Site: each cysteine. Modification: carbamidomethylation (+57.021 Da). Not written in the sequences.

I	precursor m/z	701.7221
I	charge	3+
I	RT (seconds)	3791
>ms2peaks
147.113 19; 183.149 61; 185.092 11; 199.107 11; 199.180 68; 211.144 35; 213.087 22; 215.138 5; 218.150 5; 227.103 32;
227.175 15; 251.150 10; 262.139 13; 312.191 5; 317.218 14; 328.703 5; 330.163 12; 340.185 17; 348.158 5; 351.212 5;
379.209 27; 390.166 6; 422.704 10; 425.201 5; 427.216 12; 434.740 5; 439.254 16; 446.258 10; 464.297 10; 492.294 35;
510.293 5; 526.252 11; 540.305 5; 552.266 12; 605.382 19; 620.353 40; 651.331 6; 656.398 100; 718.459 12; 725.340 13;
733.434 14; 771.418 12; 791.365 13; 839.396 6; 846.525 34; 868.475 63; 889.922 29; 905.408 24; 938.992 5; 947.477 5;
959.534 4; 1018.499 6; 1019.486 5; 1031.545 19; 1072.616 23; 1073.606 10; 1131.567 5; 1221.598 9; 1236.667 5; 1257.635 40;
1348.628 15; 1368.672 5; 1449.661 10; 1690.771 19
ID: LLGALHLQPEYPDPIEVAK (prob. 0.98)
Mods: none; Calculated monoisotopic mass: 2102.1412 Da; Precursor mass error: +1.6 ppm; Explained intensity: 62%; Cleavages seen: 12 of 18; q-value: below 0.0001; Source protein: GH08048p (Dmel\CG1774, Q9V9W4); Organism: Drosophila melanogaster; Precursor neutral mass: 2102.144 Da; Order not fixed by the main ion series: G3-H6, P9-E10, P14-I15
Interpreted peaks: y1 147.113; int(PD-28) 185.092; int(PE-28) 199.107; a2 199.180; int(PD) 213.087; y2 218.150; int(PE) 227.103; b2 227.175; int(LH) 251.150; y3 317.218; y6(2+) 328.703; int(PIE) 340.185; int(HLQ) 379.209; int(PEY) 390.166; y8(2+) 434.740; int(PIEV) 439.254; y4 446.258; int(LHLQ) 492.294; int(PIEVA) 510.293; int(PDPIE) 552.266; b6 605.382; int(PDPIEV) 651.331; y6 656.398; b7 718.459; y7 771.418; b8 846.525; y8 868.475; y17(2+) 938.992; y9 1031.545; b10 1072.616; y11 1257.635; y12-17 1368.672
Apparently also in the isolation window: LPLTDLTGCLINHQTYDK (3+), giving b2 211.144; y2 262.139; y3 425.201; y4 526.252; b5 540.305; y6 791.365; y7 905.408; y8 1018.499; y11 1348.628

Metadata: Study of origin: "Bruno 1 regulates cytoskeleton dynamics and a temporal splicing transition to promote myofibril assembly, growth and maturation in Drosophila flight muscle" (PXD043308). Sample source (organism): Drosophila melanogaster. The protein sample was treated with trypsin for digestion. Instrument: Q Exactive HF; fragmentation: HCD.